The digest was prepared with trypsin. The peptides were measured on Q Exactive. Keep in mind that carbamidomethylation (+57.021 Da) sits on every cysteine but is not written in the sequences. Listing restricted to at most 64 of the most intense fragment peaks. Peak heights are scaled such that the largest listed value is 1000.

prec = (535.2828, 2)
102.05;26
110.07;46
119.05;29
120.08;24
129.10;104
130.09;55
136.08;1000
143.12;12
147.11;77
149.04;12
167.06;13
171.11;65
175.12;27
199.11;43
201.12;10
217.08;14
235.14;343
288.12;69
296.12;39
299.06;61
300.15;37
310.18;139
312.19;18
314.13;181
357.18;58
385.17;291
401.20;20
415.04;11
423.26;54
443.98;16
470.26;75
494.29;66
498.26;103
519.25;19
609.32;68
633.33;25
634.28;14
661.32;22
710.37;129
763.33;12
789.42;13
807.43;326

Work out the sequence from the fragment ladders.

At charge 2+, a precursor m/z of 535.2828 gives a neutral mass of 1068.551 Da.

y series from the C-terminal end, starting value H2O + H+ (19.018):
y1 147.11: +128.09 = K
y2 310.18: +163.07 = Y
y3 423.26: +113.08 = L/I
y4 494.29: +71.03 = A
y5 609.32: +115.03 = D
y6 710.37: +101.05 = T
y7 807.43: +97.06 = P
Gap from the last y ion to MH+: 262.13 = a gap that may be V + Y (this step gives no order)

Reading, N- to C-terminus: [gap 262.13]PTDALYK (unresolved stretches are given as masses). Leu and Ile weigh the same, so both are written L.

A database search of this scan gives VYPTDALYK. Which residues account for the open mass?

Gap 262.13 -> VY (262.132)
Its calculated mass is 1068.549 Da, and the precursor gives 1068.551.

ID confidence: almost certain, 99%
Explained peaks: y1-18 129.10, y1-17 130.09, immonium Y 136.08, y1 147.11, internal-TD 217.08, a2 235.14, internal-TDA 288.12, internal-PTD-18 296.12, internal-DAL 300.15, y2 310.18, internal-PTD 314.13, internal-PTDA 385.17, internal-TDAL 401.20, y3 423.26, y4 494.29, internal-PTDAL 498.26, y5 609.32, internal-PTDALY 661.32, y6 710.37, y7-18 789.42, y7 807.43
Likely co-fragmented peptide: TPLIISGSAEDDTQR/3 at m/z 534.94, with y1 175.12, b2 199.11, b3 312.19, y4 519.25, y5 634.28, y6 763.33